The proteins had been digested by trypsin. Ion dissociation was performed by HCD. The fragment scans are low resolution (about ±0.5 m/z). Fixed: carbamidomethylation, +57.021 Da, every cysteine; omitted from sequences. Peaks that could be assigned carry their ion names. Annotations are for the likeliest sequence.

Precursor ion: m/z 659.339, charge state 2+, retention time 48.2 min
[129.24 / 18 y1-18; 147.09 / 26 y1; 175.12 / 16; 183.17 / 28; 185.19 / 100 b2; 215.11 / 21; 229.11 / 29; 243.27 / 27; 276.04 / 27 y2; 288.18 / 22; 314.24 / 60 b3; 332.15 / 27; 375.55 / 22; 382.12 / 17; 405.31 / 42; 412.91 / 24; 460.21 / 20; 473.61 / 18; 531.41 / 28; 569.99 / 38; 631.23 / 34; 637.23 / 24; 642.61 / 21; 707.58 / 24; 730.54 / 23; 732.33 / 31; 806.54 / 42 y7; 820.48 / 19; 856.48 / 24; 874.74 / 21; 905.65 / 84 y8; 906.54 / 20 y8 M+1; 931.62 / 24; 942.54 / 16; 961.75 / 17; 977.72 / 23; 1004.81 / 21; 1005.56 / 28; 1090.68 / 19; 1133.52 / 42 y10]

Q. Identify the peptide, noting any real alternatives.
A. IAEVVACEAVEK, confident

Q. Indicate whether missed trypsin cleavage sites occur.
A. None.

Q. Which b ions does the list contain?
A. b2 and b3.

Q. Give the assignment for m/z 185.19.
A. The annotation at m/z 185.19 is b2, which stands for the first 2 residues (IA), charge 1+.

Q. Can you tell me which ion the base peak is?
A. The signal at m/z 185.19 corresponds to b2, namely the first 2 residues (IA), charge 1+.